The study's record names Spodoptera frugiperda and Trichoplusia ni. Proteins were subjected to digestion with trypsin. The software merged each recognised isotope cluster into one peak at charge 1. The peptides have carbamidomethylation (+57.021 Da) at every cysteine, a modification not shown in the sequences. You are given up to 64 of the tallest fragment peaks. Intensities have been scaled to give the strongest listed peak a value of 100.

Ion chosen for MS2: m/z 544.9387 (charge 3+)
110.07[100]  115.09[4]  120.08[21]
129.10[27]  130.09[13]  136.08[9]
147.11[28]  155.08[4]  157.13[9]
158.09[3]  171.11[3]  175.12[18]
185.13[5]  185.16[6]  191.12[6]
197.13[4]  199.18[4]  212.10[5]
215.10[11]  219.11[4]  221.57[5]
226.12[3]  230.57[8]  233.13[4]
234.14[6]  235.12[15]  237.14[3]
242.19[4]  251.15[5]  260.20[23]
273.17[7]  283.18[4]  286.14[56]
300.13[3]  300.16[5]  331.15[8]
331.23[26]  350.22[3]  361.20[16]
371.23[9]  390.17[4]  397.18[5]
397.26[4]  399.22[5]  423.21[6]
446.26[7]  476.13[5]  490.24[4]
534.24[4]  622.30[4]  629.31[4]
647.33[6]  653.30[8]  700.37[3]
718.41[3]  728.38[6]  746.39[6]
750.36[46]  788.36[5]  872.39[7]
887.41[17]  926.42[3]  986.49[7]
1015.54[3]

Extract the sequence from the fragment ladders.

Since the precursor at m/z 544.9387 has charge 3+, its neutral mass is 1631.794 Da.

y ladder, starting at 19.018 for water plus a proton, read from the C-terminus:
y1 175.12: +156.10 = R
y2 361.20: +186.08 = W
y3 490.24: +129.04 = E
y4 653.30: +163.06 = Y
y5 750.36: +97.06 = P
y6 887.41: +137.05 = H
y7 986.49: +99.08 = V
Spacing between the final y ion and MH+: 646.31 = a stretch of undetermined residues

From the N-terminus, the b series, with one proton (1.007) as its origin:
b2 235.12: +234.11 = a gap, perhaps A + Y, or F + S, or H + P
b 534.24: +299.12 = a stretch of undetermined residues
b 647.33: +113.09 = L/I
b 746.39: +99.06 = V

From these steps alone: [gap 234.11][gap 299.12]LVHPYEWR. Read L as L or I.

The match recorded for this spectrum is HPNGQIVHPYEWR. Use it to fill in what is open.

234.11 = HP (calculated 234.112)
299.12 = NGQ (calculated 299.123)
Calculated mass 1631.796 Da; observed 1631.794 Da.

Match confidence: firm, 99%
Assigned peaks:
110.07	Imm-H
136.08	Imm-Y
158.09	y1-NH3
175.12	y1
212.10	int PN
235.12	b2
237.14	int VH
331.15	b3-H2O
350.22	int IVH
361.20	y2
390.17	int PYE
397.18	int PNGQ
490.24	y3
534.24	b5
629.31	b6-H2O
647.33	b6
653.30	y4
728.38	b7-H2O
746.39	b7
750.36	y5
887.41	y6
986.49	y7